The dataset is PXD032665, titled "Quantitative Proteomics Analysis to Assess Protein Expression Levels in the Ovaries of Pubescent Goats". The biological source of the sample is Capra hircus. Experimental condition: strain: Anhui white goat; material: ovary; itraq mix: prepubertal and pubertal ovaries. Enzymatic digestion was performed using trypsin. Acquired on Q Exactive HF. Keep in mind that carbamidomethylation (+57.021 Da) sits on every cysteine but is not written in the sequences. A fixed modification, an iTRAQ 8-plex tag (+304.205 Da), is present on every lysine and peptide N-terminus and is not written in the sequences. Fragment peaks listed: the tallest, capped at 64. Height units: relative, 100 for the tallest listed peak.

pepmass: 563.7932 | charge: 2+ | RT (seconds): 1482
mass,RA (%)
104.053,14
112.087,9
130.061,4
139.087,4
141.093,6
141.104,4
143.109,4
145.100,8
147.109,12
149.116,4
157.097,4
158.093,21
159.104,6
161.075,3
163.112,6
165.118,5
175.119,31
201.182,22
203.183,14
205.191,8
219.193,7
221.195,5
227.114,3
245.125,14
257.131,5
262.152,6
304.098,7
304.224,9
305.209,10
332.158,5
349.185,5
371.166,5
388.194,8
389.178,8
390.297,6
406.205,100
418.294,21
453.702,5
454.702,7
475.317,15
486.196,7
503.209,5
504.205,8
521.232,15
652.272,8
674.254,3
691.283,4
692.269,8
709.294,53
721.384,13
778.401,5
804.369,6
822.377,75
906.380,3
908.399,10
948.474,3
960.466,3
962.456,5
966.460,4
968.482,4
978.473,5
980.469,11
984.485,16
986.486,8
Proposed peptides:
* IGMDGSSR | almost certain
Chemical formula: C38[13C]7H79N14[15N]O16S
Calculated mass: 1125.5755 Da
Precursor mass error: -3.3 ppm
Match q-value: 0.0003
Neutral mass: 1125.572 Da
Order taken from the database: none
Peak identities: immonium M (104.053) | immonium R-NH3 (112.087) | y1-NH3 (158.093) | y1 (175.119) | y2-NH3 (245.125) | y2 (262.152) | int GMD (304.098) | y3-NH3 (332.158) | y3 (349.185) | y4-H2O (388.194) | y4-NH3 (389.178) | a1 (390.297) | y4 (406.205) | b1 (418.294) | b2 (475.317) | y5-NH3 (504.205) | y5 (521.232) | y6 (652.272) | y7-H2O (691.283) | y7-NH3 (692.269) | y7 (709.294) | b4 (721.384) | b5 (778.401)